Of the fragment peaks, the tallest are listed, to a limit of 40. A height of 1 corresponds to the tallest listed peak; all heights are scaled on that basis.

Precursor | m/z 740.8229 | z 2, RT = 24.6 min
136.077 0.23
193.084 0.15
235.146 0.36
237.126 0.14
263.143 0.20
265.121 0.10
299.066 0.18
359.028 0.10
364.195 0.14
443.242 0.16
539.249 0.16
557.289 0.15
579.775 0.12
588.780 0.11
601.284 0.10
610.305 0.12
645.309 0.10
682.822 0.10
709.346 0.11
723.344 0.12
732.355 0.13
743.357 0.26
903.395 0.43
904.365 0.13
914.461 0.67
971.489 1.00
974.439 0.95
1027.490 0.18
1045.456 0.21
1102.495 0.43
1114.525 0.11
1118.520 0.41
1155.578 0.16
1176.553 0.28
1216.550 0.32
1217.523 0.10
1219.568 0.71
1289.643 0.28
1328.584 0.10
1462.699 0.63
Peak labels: {"443.242": "y4+", "557.289": "y5+ +N", "743.357": "y6+ +W", "903.395": "y7+ +C(cam)", "974.439": "y8+ +A", "1045.456": "y9+ +A", "1102.495": "y10+ +G", "1216.550": "y11+ +N", "265.121": "b2+ +YT", "237.126": "a2+", "136.077": "Imm-Y"}
Best hit: YTNGAAC(cam)WNGPNR
How sure: 99%
Not ruled out: none
Calculated monoisotopic mass: 1479.6313 Da | Mass error: -0.1 ppm | Matched intensity: 32% | Protein's organism: Drosophila melanogaster | Measured neutral mass: 1479.631 Da | Stretches of unproven order: Y1-T2, G10-R13

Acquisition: The origin of the sample is Drosophila melanogaster. Conditions of this sample: strain: S2 cells; material: nuclear extract; extract: immunoprecipitation eluate. Protease used: trypsin. Instrument for these spectra: Orbitrap Fusion Lumos.